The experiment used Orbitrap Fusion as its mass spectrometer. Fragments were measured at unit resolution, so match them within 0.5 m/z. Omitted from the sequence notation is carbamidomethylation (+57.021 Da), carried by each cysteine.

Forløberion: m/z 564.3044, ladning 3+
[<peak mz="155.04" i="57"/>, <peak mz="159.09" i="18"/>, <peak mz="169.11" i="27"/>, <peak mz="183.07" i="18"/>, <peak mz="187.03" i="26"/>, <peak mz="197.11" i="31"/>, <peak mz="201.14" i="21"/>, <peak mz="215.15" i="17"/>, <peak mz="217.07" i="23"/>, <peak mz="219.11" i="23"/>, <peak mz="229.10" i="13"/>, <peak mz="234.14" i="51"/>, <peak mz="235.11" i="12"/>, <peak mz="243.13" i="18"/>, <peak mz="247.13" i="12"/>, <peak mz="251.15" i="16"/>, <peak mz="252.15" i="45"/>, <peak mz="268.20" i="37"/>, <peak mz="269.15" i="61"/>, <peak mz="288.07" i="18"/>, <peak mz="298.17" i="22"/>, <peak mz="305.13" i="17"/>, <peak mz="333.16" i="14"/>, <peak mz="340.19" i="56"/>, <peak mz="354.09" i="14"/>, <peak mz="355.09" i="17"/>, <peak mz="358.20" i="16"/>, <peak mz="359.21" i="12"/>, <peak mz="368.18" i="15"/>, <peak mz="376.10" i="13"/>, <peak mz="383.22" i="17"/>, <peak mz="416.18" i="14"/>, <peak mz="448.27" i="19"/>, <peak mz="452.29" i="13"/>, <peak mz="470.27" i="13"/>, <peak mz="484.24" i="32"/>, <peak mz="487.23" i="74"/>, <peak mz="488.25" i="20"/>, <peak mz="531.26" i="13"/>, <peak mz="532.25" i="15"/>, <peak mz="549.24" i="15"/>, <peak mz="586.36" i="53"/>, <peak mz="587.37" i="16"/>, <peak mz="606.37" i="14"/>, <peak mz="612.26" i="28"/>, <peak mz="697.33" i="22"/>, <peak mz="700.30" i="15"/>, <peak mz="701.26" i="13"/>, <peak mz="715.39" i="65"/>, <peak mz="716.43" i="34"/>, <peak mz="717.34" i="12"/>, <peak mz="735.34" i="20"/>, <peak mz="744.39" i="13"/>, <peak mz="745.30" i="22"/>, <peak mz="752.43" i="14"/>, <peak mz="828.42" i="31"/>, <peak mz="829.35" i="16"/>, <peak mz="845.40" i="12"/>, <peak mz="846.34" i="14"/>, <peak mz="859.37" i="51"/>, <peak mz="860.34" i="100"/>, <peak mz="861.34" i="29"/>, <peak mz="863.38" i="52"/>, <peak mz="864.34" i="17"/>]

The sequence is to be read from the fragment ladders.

Given a precursor m/z of 564.3044 and a charge of 3+, the neutral mass equals 1689.891 Da.

Take water plus a proton (19.018) as the start and read the y series from the C-terminus:
y 155.04: +136.02 = unidentified residues
y 269.15: +114.11 = N
y 340.19: +71.04 = A
y 487.23: +147.04 = F
y 586.36: +99.13 = V
y 715.39: +129.03 = E
y 828.42: +113.03 = L/I
The whole peptide (MH+) lies 862.48 above the last y ion, matching unidentified residues

b-ion ladder, read starting at the N-terminus, from a single proton (1.007):
b2 252.15: +251.14 = tentatively H + N, order unknown
b4 448.27: +196.12 = tentatively P + V, order unknown
b5 549.24: +100.97 = T
b6 606.37: +57.13 = G
b7 735.34: +128.97 = E
b8 863.38: +128.04 = K/Q

Together the steps give {251.14}{196.12}TGE(K/Q)LEVFAN{136.02}, with each open stretch written as its mass. L = Leu or Ile.

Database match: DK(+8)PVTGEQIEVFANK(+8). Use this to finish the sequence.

251.14: DK(+8), 251.136 by calculation
196.12: PV, 196.121 by calculation
136.02: K(+8), 136.109 by calculation
Peptide mass: 1689.891 Da (calculated).

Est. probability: 0.99
Fragment annotation: 487.23 [y4+] | 715.39 [y6+] | 269.15 [y2+] | 155.04 [y1+] | 340.19 [y3+] | 586.36 [y5+] | 863.38 [b8+] | 234.14 [b2-H2O+] | 252.15 [b2+] | 716.43 [y6+ isotope] | 828.42 [y7+] | 697.33 [y6-H2O+] | 488.25 [y4+ isotope] | 735.34 [b7+] | 448.27 [b4+] | 864.34 [b8+ isotope] | 829.35 [y7+ isotope] | 358.20 [y6++] | 251.15 [y2-H2O+] | 587.37 [y5+ isotope] | 368.18 [b7++] | 532.25 [b5-NH3+] | 549.24 [b5+] | 606.37 [b6+] | 531.26 [b5-H2O+] | 845.40 [b8-H2O+]